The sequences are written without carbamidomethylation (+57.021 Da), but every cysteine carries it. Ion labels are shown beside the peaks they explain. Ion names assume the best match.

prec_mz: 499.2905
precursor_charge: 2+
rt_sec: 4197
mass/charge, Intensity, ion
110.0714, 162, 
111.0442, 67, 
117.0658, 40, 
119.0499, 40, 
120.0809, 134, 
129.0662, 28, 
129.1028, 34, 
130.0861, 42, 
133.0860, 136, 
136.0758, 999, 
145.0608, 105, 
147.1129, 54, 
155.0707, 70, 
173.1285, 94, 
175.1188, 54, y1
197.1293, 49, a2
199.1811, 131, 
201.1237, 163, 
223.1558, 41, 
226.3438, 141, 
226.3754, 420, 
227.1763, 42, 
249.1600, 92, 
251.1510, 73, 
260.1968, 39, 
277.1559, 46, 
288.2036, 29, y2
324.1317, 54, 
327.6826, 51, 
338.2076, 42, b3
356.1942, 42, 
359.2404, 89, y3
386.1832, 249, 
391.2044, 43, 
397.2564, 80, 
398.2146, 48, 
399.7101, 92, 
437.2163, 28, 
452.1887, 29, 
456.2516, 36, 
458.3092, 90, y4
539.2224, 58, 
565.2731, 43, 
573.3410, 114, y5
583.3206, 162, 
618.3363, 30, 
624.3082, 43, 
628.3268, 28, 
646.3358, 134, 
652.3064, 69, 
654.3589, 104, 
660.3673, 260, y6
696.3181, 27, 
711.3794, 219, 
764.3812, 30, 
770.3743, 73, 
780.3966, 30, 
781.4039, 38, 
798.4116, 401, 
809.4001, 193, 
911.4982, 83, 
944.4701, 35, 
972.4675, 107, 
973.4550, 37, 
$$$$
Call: [Gln->pyro-Glu]-QILSDVAIR (0.90)
Elemental formula: C44H76N12O14
Precursor mass error: +6.1 ppm
Explained intensity: 11%
Backbone bonds with an ion: 6 of 8
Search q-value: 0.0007
Species: Homo sapiens
Precursor neutral mass: 996.566 Da

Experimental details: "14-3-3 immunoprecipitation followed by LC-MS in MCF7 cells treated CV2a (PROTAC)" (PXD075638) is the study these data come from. The sample was obtained from Homo sapiens. Sample details: strain: MCF7; material: cells; extract: pan-14-3-3 immunoprecipitation. Protein digestion was performed with trypsin. Acquired on Orbitrap Exploris 480 with HCD.